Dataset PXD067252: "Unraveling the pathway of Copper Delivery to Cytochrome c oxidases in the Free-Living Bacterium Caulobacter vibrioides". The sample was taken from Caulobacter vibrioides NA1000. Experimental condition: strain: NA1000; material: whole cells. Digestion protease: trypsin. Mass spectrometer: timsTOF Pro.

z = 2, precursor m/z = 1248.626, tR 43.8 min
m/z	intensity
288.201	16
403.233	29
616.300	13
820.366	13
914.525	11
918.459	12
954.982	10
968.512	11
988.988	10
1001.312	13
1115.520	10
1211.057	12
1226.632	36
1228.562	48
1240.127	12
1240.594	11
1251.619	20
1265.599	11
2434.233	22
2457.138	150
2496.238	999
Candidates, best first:
1. TPEQALSAAAQAMGQEPVIEADLR: 60%
Precursor neutral mass: 2495.237 Da
Assigned peaks:
2496.238 precursor
1226.632 y11
403.233 y3
288.201 y2
1240.127 precursor-17^2